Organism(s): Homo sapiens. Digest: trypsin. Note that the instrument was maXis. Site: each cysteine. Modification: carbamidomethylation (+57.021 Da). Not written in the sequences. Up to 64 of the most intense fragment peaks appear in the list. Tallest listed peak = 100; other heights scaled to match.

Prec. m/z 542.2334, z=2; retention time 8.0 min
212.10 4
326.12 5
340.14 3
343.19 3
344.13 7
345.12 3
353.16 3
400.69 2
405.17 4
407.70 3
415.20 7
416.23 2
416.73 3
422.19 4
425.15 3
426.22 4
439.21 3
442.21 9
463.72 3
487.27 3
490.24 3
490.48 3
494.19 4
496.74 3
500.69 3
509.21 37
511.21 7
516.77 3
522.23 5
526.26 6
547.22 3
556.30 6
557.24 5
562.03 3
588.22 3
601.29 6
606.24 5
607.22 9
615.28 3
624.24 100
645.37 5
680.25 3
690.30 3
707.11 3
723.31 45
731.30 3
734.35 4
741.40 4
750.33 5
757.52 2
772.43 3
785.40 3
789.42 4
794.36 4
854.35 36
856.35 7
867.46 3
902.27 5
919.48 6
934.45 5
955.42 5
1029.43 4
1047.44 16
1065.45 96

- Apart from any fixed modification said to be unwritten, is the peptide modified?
  No, there is none to report.

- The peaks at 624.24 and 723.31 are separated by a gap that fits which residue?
  Here the gap is 99.07, a match for valine (V) with its residue mass of 99.07.

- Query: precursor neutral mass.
  Taking the proton mass 1.00728 off the m/z and then multiplying by 2 gives 1082.452 Da.

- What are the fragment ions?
  624.24 y(5)+, 723.31 y(6)+, 509.21 y(4)+, 854.35 y(7)+, 607.22 y(5)-NH3+, 442.21 b(4)-H2O+, 344.13 b(3)-NH3+, 557.24 b(5)-H2O+, 606.24 y(5)-H2O+, 422.19 y(3)+, 212.10 b(2)-H2O+, 353.16 y(6)-H2O++, 731.30 b(7)-H2O+

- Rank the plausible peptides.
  {"QTMVDSSCR": "99%"}

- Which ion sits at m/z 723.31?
  m/z 723.31 = y(6)+; the last 6 residues (VDSSCR), charge 1+.

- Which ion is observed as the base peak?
  m/z 624.24 corresponds to y(5)+, i.e. the last 5 residues (DSSCR), charge 1+.

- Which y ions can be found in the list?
  y3, y4, y5, y6 and y7.